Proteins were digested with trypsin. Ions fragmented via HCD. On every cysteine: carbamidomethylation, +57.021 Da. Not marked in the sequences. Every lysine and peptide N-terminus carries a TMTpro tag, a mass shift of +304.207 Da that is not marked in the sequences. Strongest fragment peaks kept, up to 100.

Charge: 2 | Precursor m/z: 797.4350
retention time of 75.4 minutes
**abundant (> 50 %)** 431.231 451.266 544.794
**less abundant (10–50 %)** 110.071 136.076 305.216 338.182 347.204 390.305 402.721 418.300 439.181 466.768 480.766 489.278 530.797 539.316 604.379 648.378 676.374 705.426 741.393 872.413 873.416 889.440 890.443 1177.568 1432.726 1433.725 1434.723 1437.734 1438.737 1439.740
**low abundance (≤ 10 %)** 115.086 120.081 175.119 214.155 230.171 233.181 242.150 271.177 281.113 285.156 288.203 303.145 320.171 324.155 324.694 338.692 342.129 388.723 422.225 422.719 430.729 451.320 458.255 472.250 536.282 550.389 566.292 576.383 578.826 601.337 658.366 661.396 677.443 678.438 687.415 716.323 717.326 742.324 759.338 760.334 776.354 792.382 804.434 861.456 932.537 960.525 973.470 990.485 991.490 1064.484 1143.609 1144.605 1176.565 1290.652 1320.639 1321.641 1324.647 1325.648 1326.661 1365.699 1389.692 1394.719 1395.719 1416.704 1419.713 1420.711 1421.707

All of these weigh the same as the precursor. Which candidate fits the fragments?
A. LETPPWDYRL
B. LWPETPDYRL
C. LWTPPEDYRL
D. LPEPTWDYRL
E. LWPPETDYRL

C, which is LWTPPEDYRL.

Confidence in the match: 0.99
Peak identities: 136.08: Y immonium | 271.18: y2-NH3 | 288.20: y2 | 305.22: cleaved tag | 324.16: int. PPE | 342.13: int. PED | 390.31: a1 | 418.30: b1 | 439.18: int. PPED | 451.27: y3 | 566.29: y4 | 576.38: a2 | 604.38: b2 | 687.42: b3-H2O | 705.43: b3 | 792.38: y6 | 872.41: y7-NH3 | 889.44: y7 | 973.47: y8-NH3 | 990.49: y8 | 1143.61: b7 | 1176.57: y9